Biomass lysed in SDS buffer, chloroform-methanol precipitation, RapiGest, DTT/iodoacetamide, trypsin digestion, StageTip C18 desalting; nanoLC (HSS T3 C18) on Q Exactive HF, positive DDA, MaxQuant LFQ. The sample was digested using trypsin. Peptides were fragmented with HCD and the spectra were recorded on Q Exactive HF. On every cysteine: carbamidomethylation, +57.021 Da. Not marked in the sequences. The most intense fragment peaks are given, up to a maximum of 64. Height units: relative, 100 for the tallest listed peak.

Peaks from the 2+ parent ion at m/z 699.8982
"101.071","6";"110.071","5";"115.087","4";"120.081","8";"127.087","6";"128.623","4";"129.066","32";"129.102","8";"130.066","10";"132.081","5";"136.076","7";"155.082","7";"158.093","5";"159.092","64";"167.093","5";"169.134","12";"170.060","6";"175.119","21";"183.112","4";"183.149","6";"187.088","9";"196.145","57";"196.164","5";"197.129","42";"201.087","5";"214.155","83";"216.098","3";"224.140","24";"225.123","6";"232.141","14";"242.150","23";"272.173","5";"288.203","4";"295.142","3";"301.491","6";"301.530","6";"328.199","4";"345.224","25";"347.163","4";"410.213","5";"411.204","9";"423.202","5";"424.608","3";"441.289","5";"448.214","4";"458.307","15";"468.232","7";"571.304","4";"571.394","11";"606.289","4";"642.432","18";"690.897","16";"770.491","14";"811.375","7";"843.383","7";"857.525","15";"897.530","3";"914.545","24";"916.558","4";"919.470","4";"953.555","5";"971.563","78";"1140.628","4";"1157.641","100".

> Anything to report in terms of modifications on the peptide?
No, there is none to report.

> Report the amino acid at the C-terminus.
It is arginine (R).

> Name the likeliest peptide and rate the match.
  QIWGGSQALLGLR (99%)

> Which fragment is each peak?
175.119: y1
288.203: y2
345.224: y3
458.307: y4
571.394: y5
642.432: y6
770.491: y7
857.525: y8
914.545: y9
971.563: y10
1157.641: y11
242.150: b2
158.093: y1-NH3
328.199: y3-NH3
953.555: y10-H2O
1140.628: y11-NH3
224.140: b2-H2O
225.123: b2-NH3
411.204: b3-NH3
811.375: b8-NH3
101.071: a1
214.155: a2
690.897: parent-H2O^2
216.098: internal SQ
159.092: imm. W

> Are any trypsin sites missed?
No, none.

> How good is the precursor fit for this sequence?
Theoretical m/z 699.8962; mass error +2.8 ppm.

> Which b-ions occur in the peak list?
b2.